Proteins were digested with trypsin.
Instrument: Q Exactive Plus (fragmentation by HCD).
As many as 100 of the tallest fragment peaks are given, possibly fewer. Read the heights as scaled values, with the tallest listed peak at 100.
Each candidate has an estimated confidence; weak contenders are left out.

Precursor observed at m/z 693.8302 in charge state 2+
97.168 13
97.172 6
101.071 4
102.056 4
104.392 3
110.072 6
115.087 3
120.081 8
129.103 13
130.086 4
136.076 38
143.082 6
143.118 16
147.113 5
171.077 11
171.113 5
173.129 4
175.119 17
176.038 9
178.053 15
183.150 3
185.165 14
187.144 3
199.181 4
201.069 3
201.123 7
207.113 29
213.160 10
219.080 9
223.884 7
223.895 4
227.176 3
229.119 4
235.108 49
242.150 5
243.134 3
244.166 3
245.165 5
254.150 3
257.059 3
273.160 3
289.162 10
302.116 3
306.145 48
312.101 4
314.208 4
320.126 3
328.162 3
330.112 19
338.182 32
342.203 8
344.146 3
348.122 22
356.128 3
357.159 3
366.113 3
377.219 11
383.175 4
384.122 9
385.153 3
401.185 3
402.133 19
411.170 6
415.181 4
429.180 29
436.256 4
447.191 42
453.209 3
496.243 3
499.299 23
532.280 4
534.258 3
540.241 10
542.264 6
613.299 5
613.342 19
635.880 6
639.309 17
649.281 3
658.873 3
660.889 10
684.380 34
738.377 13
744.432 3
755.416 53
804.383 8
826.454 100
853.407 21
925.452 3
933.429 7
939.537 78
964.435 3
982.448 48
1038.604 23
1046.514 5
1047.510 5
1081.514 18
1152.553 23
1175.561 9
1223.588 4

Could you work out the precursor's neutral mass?
1385.646 Da, calculated as (m/z − 1.00728) × 2.

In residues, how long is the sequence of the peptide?
The peptide has 12 residues.

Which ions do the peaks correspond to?
175.12 (y(1) +R), 338.18 (y(2) +Y), 453.21 (y(3) +D), 540.24 (y(4) +S), 639.31 (y(5) +V), 738.38 (y(6) +V), 853.41 (y(7) +D), 982.45 (y(8) +E), 1081.51 (y(9) +V), 1152.55 (y(10) +A), 1223.59 (y(11) +A), 235.11 (b(2) +YA), 306.15 (b(3) +A), 534.26 (b(5) +VE), 649.28 (b(6) +D), 964.44 (y(8)-H2O), 207.11 (a(2)), 242.15 (AAV internal), 344.15 (VED internal), 415.18 (AVED internal), 102.06 (imm E), 136.08 (imm Y)

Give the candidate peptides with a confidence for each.
* YAAVEDVVSDYR, 99%
Likely interfering peptide: IVELESALDNER (2+), giving 213.16 (b(2)), 342.20 (b(3)), 804.38 (y(7)), 933.43 (y(8)), 1046.51 (y(9)), 1175.56 (y(10))